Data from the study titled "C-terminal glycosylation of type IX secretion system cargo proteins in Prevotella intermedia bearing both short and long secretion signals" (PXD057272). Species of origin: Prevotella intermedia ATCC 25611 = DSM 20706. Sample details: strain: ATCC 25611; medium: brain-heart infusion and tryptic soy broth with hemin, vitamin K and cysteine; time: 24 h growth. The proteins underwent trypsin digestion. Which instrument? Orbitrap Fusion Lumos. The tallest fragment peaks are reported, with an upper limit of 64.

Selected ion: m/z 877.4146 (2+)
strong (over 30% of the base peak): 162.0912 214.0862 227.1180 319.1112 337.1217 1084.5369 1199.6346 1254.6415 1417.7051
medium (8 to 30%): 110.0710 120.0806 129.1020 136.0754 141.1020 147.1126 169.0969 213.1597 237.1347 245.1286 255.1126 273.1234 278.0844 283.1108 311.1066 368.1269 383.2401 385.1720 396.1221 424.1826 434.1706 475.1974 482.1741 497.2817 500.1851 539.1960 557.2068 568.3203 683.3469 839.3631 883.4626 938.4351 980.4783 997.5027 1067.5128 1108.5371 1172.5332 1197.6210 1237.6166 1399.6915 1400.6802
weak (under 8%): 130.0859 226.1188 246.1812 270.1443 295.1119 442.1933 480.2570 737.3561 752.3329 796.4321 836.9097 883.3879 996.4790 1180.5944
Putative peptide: (ac)-FM(ox)YGLSNSLDANHVK [0.80]; else anything else [0.20]
Assignments: 1084.5369 y10; 337.1217 b2; 162.0912 a1; 1417.7051 y13; 1254.6415 y12; 319.1112 b2-H2O; 568.3203 y5; 273.1234 b2-CH4SO; 557.2068 b4; 997.5027 y9; 1067.5128 y10-NH3; 539.1960 b4-H2O; 1400.6802 y13-NH3; 383.2401 y3; 683.3469 y6; 883.4626 y8; 497.2817 y4; 1197.6210 y11; 1237.6166 y12-NH3; 147.1126 y1; 482.1741 b3-H2O; 110.0710 H immonium; 500.1851 b3; 237.1347 HV internal; 368.1269 M(ox)YG internal; 129.1020 y1-H2O; 283.1108 M(ox)Y-CO internal; 136.0754 Y immonium; 311.1066 M(ox)Y internal; 1399.6915 y13-H2O; 120.0806 F immonium; 980.4783 y9-NH3; 1180.5944 y11-NH3; 246.1812 y2; 796.4321 y7; 480.2570 y4-NH3; 130.0859 y1-NH3